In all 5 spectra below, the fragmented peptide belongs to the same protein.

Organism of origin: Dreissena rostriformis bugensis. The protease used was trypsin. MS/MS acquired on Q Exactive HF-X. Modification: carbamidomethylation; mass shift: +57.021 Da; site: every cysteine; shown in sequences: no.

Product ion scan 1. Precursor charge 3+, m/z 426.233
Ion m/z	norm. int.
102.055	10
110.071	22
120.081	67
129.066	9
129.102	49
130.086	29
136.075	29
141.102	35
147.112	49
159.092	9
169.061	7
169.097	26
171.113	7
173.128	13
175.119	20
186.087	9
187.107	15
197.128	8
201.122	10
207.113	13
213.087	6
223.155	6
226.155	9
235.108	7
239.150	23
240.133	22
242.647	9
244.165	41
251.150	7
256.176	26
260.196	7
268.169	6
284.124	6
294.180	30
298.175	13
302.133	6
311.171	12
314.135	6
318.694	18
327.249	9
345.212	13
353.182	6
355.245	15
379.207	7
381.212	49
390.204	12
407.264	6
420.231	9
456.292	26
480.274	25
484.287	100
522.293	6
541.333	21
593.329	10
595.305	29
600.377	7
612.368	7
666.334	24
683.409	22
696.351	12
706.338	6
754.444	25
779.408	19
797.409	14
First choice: VRVEPTDVSFK
Assignment confidence: 99%
Could also be: none in contention
Peak identities: imm E = 102.06, b2-NH3++ = 120.08, y1-H2O = 129.10, y1-NH3 = 130.09, y1 = 147.11, internal-VS-H2O = 169.10, internal-VS = 187.11, internal-SF-CO = 207.11, internal-SF = 235.11, b2-NH3 = 239.15, b4++ = 242.65, b2 = 256.18, internal-DVS-H2O = 284.12, y2 = 294.18, internal-DVS = 302.13, internal-PTD = 314.14, a3 = 327.25, b3 = 355.25, y3 = 381.21, b7-H2O++ = 390.20, precursor-H2O+++ = 420.23, a4 = 456.29, y4 = 480.27, b4 = 484.29, y5 = 595.31, y6 = 696.35, b7-H2O = 779.41, b7 = 797.41

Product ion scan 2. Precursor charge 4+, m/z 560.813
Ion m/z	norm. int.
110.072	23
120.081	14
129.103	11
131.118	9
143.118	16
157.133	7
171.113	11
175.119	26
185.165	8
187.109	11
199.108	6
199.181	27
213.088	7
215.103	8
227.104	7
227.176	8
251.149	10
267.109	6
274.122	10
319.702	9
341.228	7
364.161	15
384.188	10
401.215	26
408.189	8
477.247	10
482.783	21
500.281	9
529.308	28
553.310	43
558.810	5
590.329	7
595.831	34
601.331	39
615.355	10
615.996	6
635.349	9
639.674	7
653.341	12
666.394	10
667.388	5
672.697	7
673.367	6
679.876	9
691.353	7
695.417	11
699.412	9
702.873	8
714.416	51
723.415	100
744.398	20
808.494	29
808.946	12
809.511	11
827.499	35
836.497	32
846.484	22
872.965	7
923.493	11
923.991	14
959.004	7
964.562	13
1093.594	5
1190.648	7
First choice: ALRPDLGIVDPEHLITVPER
Assignment confidence: 99%
Could also be: none in contention
Peak identities: imm H = 110.07, internal-LG-CO = 143.12, a2 = 157.13, internal-LG = 171.11, y1 = 175.12, internal-VD-CO = 187.11, internal-PE-CO = 199.11, internal-LI-CO = 199.18, internal-PD = 213.09, internal-VD = 215.10, internal-PE = 227.10, internal-LI = 227.18, internal-HL = 251.15, internal-EH = 267.11, b3 = 341.23, internal-PEH = 364.16, y3-NH3 = 384.19, y3 = 401.22, internal-PEHL = 477.25, y8++ = 482.78, y4 = 500.28, b5 = 553.31, internal-PEHLI = 590.33, y10++ = 595.83, y5 = 601.33, y11++ = 653.34, b6 = 666.39, a7 = 695.42, y12++ = 702.87, y6 = 714.42, b7 = 723.42, y7 = 827.50, b8 = 836.50, y8 = 964.56, y9 = 1093.59, y10 = 1190.65

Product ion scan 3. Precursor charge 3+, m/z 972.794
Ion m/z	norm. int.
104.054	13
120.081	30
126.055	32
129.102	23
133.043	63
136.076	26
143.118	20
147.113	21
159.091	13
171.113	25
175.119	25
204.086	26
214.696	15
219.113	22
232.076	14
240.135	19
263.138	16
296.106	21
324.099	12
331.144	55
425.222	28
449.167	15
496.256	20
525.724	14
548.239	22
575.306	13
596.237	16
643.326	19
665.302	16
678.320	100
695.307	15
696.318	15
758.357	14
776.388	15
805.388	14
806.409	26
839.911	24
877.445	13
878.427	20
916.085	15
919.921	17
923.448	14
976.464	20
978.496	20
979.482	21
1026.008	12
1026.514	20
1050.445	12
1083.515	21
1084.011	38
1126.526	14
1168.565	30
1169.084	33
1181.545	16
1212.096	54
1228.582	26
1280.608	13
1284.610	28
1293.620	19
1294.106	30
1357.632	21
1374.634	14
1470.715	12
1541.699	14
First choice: VACYSGIDVLCHAIESYTAKPYNER
Assignment confidence: 99%
Could also be: none in contention
Peak identities: imm C(cam) = 133.04, imm Y = 136.08, a2 = 143.12, b2 = 171.11, y1 = 175.12, internal-AC = 232.08, internal-CY-CO = 296.11, internal-CY = 324.10, b3 = 331.14, y5 = 678.32, y6 = 806.41, y14++ = 839.91, y7 = 877.45, y23+++ = 916.09, y15++ = 919.92, y16++ = 976.46, y8 = 978.50, y17++ = 1026.01, y17++ isotope = 1026.51, y18++ = 1083.52, y18++ isotope = 1084.01, b21++ = 1168.57, y21++ = 1212.10, y10 = 1228.58, y22-H2O++ = 1284.61, y22++ = 1293.62, y11 = 1357.63, y12 = 1470.72, b14-H2O = 1541.70

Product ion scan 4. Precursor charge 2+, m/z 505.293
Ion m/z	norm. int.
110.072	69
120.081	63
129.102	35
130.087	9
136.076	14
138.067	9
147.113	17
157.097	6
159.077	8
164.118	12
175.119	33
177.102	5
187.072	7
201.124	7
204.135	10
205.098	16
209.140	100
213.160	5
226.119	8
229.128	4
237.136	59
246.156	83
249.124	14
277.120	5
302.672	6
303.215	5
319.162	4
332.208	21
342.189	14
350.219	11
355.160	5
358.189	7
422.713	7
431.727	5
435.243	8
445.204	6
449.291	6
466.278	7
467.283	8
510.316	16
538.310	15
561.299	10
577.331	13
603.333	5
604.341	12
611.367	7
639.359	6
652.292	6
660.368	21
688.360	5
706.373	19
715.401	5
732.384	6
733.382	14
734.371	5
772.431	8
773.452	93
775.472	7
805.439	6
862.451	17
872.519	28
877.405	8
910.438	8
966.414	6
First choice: HVLVVTDAR
Assignment confidence: 99%
Could also be: none in contention
Peak identities: imm H = 110.07, internal-DA-CO = 159.08, y1 = 175.12, internal-DA = 187.07, internal-VT = 201.12, a2 = 209.14, internal-VL = 213.16, y2-NH3 = 229.13, b2 = 237.14, y2 = 246.16, b3-H2O = 332.21, b3 = 350.22, y4-NH3 = 445.20, b4 = 449.29, y5 = 561.30, y6 = 660.37, y7 = 773.45, y8 = 872.52

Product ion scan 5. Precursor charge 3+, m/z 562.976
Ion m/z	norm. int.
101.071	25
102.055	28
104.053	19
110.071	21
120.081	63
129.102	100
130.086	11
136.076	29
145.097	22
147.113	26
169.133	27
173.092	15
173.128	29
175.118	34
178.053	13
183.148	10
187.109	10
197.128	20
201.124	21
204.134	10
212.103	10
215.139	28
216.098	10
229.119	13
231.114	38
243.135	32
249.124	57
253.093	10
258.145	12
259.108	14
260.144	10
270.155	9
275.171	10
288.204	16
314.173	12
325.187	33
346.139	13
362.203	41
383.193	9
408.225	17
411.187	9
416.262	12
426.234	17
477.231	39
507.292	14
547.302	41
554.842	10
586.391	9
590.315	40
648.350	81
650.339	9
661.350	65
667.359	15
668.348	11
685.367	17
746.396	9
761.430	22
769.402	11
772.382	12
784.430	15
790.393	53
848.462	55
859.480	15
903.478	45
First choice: MKPVQTVLEALDSQK
Assignment confidence: 99%
Could also be: none in contention
Peak identities: imm Q = 101.07, imm E = 102.06, imm M = 104.05, y1-H2O = 129.10, y1-NH3 = 130.09, y1 = 147.11, y3-NH3++ = 173.09, y2-NH3 = 258.15, b2 = 260.14, y2 = 275.17, internal-LEA = 314.17, internal-PVQ = 325.19, y3 = 362.20, internal-PVQT = 426.23, y4 = 477.23, y5 = 590.32, y6 = 661.35, b6-H2O = 667.36, b6-NH3 = 668.35, b6 = 685.37, y7-H2O = 772.38, b7 = 784.43, y7 = 790.39, y8 = 903.48

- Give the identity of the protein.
  hydroxyacid-oxoacid transhydrogenase (DPMN_072414, A0A9D3Z8I2, Dreissena polymorpha).

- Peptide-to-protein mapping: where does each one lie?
  HVLVVTDAR (74-82), MKPVQTVLEALDSQK (86-100), VRVEPTDVSFK (109-119), ALRPDLGIVDPEHLITVPER (214-233), VACYSGIDVLCHAIESYTAKPYNER (234-258).

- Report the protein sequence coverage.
  The covered part amounts to 80 of 466 residues (17%).